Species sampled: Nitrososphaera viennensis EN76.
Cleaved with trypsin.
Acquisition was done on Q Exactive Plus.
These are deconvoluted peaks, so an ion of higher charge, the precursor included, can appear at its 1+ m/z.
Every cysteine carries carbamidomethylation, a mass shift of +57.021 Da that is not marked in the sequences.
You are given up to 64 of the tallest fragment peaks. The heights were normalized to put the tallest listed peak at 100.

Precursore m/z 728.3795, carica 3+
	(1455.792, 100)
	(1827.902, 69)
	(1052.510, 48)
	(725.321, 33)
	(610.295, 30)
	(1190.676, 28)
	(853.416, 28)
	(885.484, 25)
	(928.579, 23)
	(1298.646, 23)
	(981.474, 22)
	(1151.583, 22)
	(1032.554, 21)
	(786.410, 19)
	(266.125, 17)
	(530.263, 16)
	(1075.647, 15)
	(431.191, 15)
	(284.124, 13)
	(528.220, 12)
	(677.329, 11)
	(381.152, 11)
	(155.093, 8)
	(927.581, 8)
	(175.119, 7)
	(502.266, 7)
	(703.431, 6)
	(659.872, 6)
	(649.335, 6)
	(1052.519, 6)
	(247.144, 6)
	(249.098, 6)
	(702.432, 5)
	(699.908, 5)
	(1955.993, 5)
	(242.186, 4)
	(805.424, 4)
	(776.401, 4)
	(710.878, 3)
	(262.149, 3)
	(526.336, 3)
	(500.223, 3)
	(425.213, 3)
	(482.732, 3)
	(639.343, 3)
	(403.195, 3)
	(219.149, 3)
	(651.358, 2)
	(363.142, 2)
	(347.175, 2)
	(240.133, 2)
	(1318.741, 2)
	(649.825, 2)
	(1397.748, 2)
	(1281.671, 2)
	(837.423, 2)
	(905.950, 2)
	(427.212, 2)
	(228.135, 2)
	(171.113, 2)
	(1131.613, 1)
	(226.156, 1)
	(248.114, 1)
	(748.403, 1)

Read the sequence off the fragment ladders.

With a charge of 3+, the precursor at m/z 728.3795 amounts to 2182.117 Da as a neutral molecule.

y series, read from the C-terminus, beginning at water plus a proton (19.018):
y1 175.119: +156.101 = R
y2 262.149: +87.030 = S
y3 425.213: +163.064 = Y
y5 610.295: +185.082 = a gap that may be A + N, or G + Q (this step gives no order)
y6 725.321: +115.026 = D
y7 853.416: +128.095 = K
y8 981.474: +128.058 = Q
y9 1052.510: +71.036 = A
y10 1151.583: +99.073 = V
y11 1298.646: +147.063 = F
y(n) 1827.902: +529.256 = unidentified residues
y(n) 1955.993: +128.091 = K
Taking the last y ion from MH+ leaves 227.13 = a gap that may be A + R, or L/I + N, or Q + V (this step gives no order)

Stepping through the b ions from the N-terminus, beginning from a proton (1.007):
b(n) 228.135: +227.128 = a gap that may be A + R, or L/I + N, or Q + V (this step gives no order)
b(n) 639.343: +411.208 = unidentified residues
b(n) 786.410: +147.067 = F
b(n) 885.484: +99.074 = V
b(n) 1032.554: +147.070 = F
b(n) 1131.613: +99.059 = V

Across the two ladders, b 639.343 to the complement of y 1827.902: 283.11 = a gap that may be P + W (this step gives no order)

Reading, N- to C-terminus: [227.128 Da]K[283.11 Da]FVFVAQKD[185.082 Da]YSR (unresolved stretches are given as masses).

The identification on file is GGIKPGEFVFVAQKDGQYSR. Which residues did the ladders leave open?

227.128 Da is GGI, whose residues add up to 227.127.
283.11 Da is PGE, whose residues add up to 283.117.
185.082 Da is GQ, whose residues add up to 185.080.
The whole peptide comes to 2182.117 Da, against 2182.117 measured.

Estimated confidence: very high, 99%
Marked peaks: 171.11 is internal GI; 175.12 is y1; 226.16 is internal KP; 228.14 is b3; 242.19 is internal IK; 247.14 is b6-NH3²⁺; 262.15 is y2; 284.12 is internal PGE; 425.21 is y3; 427.21 is y7²⁺; 431.19 is internal PGEF; 482.73 is y8-NH3²⁺; 530.26 is internal PGEFV; 610.30 is y5; 639.34 is b7; 649.83 is y11²⁺; 677.33 is internal PGEFVF; 725.32 is y6; 786.41 is b8; 837.42 is y14²⁺; 853.42 is y7; 885.48 is b9; 905.95 is y16-NH3²⁺; 981.47 is y8; 1032.55 is b10; 1052.51 is y9; 1131.61 is b11; 1151.58 is y10; 1298.65 is y11; 1827.90 is y16; 1955.99 is y17